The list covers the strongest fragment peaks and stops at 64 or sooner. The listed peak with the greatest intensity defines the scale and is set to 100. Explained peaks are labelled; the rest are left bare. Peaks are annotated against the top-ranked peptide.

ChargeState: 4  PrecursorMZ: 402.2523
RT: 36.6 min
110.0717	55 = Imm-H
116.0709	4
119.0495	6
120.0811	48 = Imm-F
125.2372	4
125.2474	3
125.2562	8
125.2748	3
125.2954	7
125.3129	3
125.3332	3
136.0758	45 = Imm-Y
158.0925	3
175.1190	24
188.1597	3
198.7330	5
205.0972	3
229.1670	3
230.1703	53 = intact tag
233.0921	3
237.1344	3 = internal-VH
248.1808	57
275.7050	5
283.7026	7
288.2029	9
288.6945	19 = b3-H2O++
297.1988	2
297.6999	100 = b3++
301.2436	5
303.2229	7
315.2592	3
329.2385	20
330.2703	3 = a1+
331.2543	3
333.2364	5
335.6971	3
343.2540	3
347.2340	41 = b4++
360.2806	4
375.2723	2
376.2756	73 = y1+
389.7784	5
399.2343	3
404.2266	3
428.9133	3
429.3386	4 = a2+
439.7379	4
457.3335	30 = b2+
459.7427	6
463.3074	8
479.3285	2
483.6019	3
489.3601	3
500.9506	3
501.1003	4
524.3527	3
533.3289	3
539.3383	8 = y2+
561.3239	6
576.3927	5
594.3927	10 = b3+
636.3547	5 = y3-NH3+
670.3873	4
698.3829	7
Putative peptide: K[TMT6plex]VHVIFNYK[TMT6plex] [50%] or [TMT6plex]-KVHVIFNYK[TMT6plex] [15%] or anything else [35%]
The doubt is over which residue is modified.
Precursor neutral mass: 1604.980 Da

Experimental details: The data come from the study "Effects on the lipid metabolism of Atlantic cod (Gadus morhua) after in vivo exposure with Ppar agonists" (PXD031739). Species sampled: Gadus morhua. Experimental condition: material: liver. Digestion was done with trypsin. Instrument: Q Exactive, HCD.